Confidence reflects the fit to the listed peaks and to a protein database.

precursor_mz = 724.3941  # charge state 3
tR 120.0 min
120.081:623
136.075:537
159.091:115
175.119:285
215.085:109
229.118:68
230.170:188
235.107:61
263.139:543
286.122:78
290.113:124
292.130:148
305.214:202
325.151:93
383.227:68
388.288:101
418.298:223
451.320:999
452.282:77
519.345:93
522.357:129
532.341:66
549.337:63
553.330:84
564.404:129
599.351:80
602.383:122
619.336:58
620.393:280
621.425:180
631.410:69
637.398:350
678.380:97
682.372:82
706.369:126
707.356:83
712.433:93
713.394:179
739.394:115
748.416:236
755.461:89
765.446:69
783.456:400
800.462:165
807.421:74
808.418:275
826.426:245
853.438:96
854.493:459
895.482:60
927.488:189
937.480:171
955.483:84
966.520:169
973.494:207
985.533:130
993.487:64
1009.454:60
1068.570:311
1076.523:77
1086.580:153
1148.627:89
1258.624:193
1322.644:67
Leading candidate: (+304.21)-FTEGSFLDGLYWK(+304.21)
Probability correct: 0.99
Other possibilities: none close
Modified residues: a TMTpro tag on the N-terminus and a TMTpro tag on K13; Elemental formula: C92[13C]14H153N17[15N]4O27; Explained intensity: 45%; Bond coverage: 11 of 12; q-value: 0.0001; Protein match: Polycystin-2 (Pkd2, O35245); Residues the ladder does not order: D8-G9
Identified fragments: y1 451.320; y2 637.398; y3 800.462; b1 452.282; b2 553.330; b3 682.372; b4 739.394; b5 826.426; b6 973.494; b7 1086.580; b9 1258.624; b5-H2O 808.418; b6-H2O 955.483; b7-H2O 1068.570; int. LD 229.118; int. SF 235.107; int. GSF 292.130; imm F 120.081; imm Y 136.075; imm W 159.091; whole tag 305.214

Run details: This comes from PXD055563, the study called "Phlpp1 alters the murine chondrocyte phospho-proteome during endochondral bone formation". The sample derives from Mus musculus. Experimental condition: material: chondrocytes; extract: total protein (unenriched); fraction: 04. Digestion of the proteins employed trypsin. Acquired on Orbitrap Fusion Lumos.